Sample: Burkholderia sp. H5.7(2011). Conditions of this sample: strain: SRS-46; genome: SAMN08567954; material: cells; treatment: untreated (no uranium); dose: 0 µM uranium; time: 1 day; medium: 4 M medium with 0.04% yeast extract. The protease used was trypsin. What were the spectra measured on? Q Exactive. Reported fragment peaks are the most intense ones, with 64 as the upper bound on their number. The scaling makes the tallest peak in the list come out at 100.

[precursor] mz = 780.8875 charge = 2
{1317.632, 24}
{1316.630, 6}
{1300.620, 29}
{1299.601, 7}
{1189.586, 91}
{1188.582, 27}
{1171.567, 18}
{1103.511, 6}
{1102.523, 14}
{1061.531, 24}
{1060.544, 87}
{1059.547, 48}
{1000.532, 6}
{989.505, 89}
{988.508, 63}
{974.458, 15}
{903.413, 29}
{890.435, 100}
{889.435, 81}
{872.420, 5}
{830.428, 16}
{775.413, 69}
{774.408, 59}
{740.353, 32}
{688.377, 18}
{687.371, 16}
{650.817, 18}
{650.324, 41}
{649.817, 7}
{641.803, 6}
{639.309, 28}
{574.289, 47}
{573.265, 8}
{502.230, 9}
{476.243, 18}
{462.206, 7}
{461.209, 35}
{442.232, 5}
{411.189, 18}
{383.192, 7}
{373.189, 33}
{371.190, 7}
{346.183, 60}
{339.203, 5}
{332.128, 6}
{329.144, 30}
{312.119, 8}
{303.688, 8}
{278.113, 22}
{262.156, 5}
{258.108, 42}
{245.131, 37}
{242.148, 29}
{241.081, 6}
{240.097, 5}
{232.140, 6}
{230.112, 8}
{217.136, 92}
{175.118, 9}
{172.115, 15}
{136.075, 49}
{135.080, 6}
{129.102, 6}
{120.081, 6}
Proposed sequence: MLQEAVDSLLDNGR
ID confidence: 0.99
Runners-up: nothing close
Calculated mass: 1559.7614 Da | Precursor error: -0.6 ppm | Intensity explained: 46% | Bonds covered: 12 of 13 | Measured neutral mass: 1559.760 Da
Identified fragments: 217.136 (a2) | 889.435 (y8) | 988.508 (y9) | 346.183 (y3) | 774.408 (y7) | 1059.547 (y10) | 574.289 (y5) | 258.108 (QE internal) | 245.131 (b2) | 461.209 (y4) | 373.189 (b3) | 329.144 (QEA internal) | 242.148 (LQ internal) | 1188.582 (y11) | 1171.567 (y11-NH3) | 687.371 (y6) | 502.230 (b4) | 175.118 (y1) | 230.112 (QE-CO internal) | 573.265 (b5) | 371.190 (LQE internal) | 1299.601 (y12-NH3) | 649.817 (y12-H2O^2+) | 232.140 (y2) | 1316.630 (y12) | 240.097 (QE-H2O internal) | 442.232 (LQEA internal)